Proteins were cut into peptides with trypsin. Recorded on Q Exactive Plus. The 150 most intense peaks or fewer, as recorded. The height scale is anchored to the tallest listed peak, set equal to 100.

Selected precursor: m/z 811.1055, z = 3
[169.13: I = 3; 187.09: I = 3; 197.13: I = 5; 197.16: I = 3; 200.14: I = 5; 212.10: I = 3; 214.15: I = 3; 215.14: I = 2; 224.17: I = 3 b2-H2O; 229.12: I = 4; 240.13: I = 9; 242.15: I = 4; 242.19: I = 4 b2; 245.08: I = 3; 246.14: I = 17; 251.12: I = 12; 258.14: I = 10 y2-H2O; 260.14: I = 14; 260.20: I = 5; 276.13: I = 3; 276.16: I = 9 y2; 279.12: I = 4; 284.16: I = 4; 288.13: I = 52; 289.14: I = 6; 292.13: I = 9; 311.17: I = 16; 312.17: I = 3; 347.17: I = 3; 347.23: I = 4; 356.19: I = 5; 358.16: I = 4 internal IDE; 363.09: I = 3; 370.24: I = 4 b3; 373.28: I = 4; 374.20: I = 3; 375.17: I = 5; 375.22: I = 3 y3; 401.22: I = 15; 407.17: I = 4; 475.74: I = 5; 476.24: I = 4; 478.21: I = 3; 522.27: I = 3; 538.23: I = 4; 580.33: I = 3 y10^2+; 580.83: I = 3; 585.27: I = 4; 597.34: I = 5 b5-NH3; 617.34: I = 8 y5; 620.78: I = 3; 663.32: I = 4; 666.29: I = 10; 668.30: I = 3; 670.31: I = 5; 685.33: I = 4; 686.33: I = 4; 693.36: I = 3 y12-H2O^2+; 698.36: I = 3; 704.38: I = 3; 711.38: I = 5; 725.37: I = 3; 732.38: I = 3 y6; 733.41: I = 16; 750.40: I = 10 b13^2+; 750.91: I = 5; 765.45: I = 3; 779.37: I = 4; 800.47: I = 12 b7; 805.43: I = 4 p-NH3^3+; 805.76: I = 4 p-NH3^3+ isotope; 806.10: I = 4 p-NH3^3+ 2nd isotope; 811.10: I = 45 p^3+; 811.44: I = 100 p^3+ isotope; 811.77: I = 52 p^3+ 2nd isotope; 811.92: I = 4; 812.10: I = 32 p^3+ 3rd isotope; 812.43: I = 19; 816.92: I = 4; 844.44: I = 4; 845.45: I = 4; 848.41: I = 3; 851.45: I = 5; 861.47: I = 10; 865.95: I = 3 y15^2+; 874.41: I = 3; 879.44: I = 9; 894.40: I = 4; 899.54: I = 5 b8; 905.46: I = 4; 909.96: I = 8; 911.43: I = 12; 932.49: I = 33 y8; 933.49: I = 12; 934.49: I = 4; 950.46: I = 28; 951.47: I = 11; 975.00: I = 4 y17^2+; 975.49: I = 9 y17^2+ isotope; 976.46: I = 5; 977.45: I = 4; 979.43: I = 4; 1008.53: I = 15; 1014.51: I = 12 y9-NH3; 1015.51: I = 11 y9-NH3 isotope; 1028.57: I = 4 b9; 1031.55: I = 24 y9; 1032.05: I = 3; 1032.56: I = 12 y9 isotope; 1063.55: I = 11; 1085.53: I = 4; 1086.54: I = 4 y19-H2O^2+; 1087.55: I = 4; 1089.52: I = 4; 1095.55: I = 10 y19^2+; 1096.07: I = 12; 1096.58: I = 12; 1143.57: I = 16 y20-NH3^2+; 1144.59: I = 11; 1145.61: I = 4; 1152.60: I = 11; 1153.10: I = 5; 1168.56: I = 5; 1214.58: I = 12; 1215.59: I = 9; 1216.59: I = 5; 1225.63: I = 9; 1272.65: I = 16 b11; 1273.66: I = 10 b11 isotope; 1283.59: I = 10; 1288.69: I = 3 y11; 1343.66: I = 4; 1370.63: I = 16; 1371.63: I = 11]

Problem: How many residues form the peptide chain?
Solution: Peptide length = 21 residues.

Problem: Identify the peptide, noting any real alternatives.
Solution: KLQIMSVVEDEKVSIDELVEK (very strong)
Apparently also in the isolation window: NIGGHSALEAISDC[Carbamidomethyl]FQDSSALLK (3+), giving 260.20 (y2); 373.28 (y3); 733.41 (y7); 950.46 (b10); 1008.53 (y9); 1063.55 (b11); 1168.56 (y10); 1283.59 (y11)